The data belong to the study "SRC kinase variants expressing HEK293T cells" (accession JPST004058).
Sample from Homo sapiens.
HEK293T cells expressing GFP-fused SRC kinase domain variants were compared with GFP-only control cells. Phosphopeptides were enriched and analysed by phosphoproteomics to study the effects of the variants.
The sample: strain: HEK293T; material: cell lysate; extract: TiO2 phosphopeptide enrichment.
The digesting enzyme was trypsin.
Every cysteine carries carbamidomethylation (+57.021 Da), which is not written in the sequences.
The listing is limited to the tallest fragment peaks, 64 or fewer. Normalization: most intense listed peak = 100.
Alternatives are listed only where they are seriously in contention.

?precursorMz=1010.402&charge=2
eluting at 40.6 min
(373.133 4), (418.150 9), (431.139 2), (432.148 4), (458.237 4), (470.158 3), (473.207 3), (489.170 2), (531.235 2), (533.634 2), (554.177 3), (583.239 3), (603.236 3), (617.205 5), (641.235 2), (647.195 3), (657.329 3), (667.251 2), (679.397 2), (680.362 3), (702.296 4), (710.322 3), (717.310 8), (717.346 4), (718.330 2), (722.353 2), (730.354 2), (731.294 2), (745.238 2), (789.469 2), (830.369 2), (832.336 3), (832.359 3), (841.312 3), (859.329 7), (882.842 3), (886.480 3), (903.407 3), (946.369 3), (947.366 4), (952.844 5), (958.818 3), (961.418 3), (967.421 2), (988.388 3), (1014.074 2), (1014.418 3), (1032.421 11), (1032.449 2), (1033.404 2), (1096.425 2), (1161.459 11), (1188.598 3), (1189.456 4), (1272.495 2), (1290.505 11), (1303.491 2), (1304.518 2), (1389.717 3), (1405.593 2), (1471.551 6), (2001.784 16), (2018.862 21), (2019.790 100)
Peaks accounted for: y2 = 418.150, y3 = 531.235, y4 = 717.310, y5 = 832.336, y7 = 1032.421, y8 = 1161.459, y9 = 1290.505, y10 2+ = 702.296, y14 2+ = 946.369, b4 = 373.133, b6 = 617.205, b8 = 859.329, b9 = 988.388, b12 = 1303.491, y7-H2O = 1014.418, y9-H2O = 1272.495, b5-H2O = 470.158, b8-H2O = 841.312, b13-H2O = 1471.551, precursor-H3PO4 2+ = 961.418, precursor = 2019.790, internal AEDD = 431.139
Potential peptides:
- GAEDDELEEEADWIY[Phospho]R: 99%
Theoretical neutral mass: 2018.7783 Da | Bond coverage: 10 of 15 | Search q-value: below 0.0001 | From protein: Transcription elongation factor SPT6 (SUPT6H, Q7KZ85) | Protein positions: 307-322 | Stretches of unproven order: G1-A2, E3-D4, D5-E6, E10-A11, Y15-R16